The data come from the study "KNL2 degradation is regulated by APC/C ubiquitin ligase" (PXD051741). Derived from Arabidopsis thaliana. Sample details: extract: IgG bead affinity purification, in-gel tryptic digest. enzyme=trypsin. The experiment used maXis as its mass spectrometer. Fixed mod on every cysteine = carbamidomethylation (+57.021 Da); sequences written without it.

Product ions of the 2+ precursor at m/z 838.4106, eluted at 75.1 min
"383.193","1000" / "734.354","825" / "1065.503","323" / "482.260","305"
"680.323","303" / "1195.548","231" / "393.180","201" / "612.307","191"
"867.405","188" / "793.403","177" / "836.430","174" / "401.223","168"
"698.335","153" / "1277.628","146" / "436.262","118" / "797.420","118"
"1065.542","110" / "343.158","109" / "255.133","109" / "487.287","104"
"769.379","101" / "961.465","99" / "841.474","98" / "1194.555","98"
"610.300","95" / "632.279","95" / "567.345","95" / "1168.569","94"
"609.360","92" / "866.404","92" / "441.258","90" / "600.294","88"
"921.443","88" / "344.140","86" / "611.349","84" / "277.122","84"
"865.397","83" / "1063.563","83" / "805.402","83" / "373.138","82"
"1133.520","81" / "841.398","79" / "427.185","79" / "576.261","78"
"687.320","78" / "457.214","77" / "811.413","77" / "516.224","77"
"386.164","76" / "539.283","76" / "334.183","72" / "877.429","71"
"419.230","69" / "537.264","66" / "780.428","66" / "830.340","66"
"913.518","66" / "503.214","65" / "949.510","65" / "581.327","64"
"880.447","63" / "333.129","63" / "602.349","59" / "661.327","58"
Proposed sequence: [Delta:H(2)C(2)]-IDQVESLMPLMDMK (probable)
Calculated monoisotopic mass: 1674.8031 Da | Backbone bonds with an ion: 8 of 13 | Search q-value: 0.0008
Interpreted peaks: 383.19 = b3 | 734.35 = y6 | 1065.50 = y9 | 482.26 = b4 | 680.32 = b6-18 | 393.18 = y3 | 793.40 = b7-18 | 698.34 = b6 | 343.16 = int. DQV | 255.13 = b2 | 1194.56 = y10 | 866.40 = y7+i | 865.40 = y7 | 457.21 = int. PLMD | 811.41 = b7